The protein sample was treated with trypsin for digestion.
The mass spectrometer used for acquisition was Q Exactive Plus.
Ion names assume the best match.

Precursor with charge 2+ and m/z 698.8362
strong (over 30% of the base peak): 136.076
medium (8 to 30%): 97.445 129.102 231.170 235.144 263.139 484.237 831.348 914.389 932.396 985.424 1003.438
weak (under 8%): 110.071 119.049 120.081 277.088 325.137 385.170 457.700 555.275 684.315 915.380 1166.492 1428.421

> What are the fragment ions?
y2 +VL (231.170); b6 (555.275); b7 +E (684.315); b8 +M[Oxidation] (831.348); b9 +T (932.396); b10 +A (1003.438); b11 +Y (1166.492); b9-H2O (914.389); b10-H2O (985.424); int YV-CO (235.144); int YV (263.139); int PSAE (385.170); int PSAEV (484.237); Y immonium (136.076)

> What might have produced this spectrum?
APSAEVEM[Oxidation]TAYVL
How sure: 85%
Competing matches: APSAEVEM[Oxidation]TAYVI [15%]
The sequence fits with Ile and with Leu.

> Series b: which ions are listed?
b6, b7, b8, b9, b10 and b11.